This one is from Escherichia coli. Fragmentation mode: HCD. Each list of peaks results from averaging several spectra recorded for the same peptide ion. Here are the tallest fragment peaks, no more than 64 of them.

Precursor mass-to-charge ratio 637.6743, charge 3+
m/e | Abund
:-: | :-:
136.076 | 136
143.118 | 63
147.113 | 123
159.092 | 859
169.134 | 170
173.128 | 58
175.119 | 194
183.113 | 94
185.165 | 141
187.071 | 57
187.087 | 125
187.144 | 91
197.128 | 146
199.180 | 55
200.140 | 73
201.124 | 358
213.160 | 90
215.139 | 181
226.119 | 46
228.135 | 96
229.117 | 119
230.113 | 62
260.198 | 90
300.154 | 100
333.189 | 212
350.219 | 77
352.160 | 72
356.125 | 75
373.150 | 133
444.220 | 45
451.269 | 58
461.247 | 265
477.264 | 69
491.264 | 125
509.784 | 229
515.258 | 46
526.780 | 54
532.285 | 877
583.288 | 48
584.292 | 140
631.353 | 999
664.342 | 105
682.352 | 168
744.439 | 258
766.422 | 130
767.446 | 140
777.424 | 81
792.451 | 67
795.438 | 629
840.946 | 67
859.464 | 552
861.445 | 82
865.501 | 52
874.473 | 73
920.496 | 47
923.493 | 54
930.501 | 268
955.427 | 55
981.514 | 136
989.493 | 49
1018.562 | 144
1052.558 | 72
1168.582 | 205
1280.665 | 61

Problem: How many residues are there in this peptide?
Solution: Peptide length = 18 residues.

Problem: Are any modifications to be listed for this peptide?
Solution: No.

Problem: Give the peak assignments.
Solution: y1 175.119; y3 333.189; y4 461.247; y5 532.285; y6 631.353; y7 744.439; y8 859.464; y9 930.501; b2 213.160; b3 350.219; b4 451.269; b7 682.352; b8 795.438; b9 981.514; b9++ 491.264; b10 1052.558; b10++ 526.780; b11++ 584.292; b12 1280.665; y4-NH3 444.220; y5-NH3 515.258; b7-H2O 664.342; b8-H2O 777.424; a2 185.165; a8 767.446; AD internal 187.071; DI-CO internal 201.124; DI internal 229.117; ADI internal 300.154; WAD internal 373.150; Imm-W 159.092

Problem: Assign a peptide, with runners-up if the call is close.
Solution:
- LVHTSSGLWADIVAQGTR - 0.99

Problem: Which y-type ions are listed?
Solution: y1, y3, y4, y5, y6, y7, y8 and y9.